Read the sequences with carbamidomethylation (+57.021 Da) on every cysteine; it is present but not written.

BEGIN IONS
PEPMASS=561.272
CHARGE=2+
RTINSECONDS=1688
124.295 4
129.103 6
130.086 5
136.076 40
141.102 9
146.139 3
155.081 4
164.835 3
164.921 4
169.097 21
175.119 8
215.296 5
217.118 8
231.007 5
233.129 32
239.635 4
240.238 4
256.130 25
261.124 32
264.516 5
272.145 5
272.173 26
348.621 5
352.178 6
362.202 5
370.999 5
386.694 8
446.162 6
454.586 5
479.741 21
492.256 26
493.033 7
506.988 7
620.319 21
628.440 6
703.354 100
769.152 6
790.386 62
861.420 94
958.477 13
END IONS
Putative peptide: YPASPNGYPR (confident, 99%)
Modifications: none; Elemental formula: C51H72N14O15; Theoretical neutral mass: 1120.5302 Da; Bond coverage: 7 of 9; Protein match: Bone morphogenetic protein 5 (BMP5, P22003); Location: 116-125; Taxon: Homo sapiens; Observed mass: 1120.529 Da; Order not shown by the fragments: P5-N6, G7-Y8
What each peak is:
y6	703.354
y8	861.420
y7	790.386
immonium Y	136.076
a2	233.129
b2	261.124
y2	272.173
y4	492.256
int(PAS)	256.130
y9++	479.741
int(PA)	169.097
y9	958.477
int(PA-CO)	141.102
y1	175.119
y7-H2O++	386.694
y6++	352.178

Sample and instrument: The sample was sourced from Homo sapiens. Fragmentation used: HCD.